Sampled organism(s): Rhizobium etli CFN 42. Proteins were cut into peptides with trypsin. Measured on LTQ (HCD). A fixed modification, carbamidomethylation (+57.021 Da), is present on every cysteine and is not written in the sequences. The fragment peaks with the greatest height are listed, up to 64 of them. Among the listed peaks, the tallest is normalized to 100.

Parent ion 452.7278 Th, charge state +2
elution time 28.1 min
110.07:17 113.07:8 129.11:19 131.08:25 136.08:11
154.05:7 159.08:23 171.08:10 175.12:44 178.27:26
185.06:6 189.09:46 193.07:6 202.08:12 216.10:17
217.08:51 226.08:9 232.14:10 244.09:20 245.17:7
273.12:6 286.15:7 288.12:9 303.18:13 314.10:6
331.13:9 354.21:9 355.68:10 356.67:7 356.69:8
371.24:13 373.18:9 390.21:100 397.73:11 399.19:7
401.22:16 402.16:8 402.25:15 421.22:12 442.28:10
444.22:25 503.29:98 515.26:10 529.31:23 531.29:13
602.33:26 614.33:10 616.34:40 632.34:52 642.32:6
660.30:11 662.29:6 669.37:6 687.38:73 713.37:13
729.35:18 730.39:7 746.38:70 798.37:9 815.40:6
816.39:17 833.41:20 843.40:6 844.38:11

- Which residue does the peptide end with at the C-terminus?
  Arginine, R.

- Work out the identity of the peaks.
  y1: 175.12
y2: 303.18
y3: 390.21
y4: 503.29
y5: 632.34
y6: 746.38
y7: 833.41
b2: 159.08
b3: 273.12
b4: 402.16
y2-NH3: 286.15
y3-NH3: 373.18
y5-H2O: 614.33
y6-NH3: 729.35
y7-H2O: 815.40
y7-NH3: 816.39
a2: 131.08
precursor-NH3 2+: 444.22
internal SN: 202.08
internal SQ: 216.10
internal NE-H2O: 226.08
internal NE: 244.09
internal SNE: 331.13

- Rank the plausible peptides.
  ASNELSQR - 99%

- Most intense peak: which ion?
  The peak at m/z 390.21 comes from y3, that is, the last 3 residues (SQR), charge 1+.

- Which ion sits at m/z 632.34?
  The annotation at m/z 632.34 is y5, which stands for the last 5 residues (ELSQR), charge 1+.

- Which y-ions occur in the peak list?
  y1, y2, y3, y4, y5, y6 and y7.

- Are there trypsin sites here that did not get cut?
  None were missed.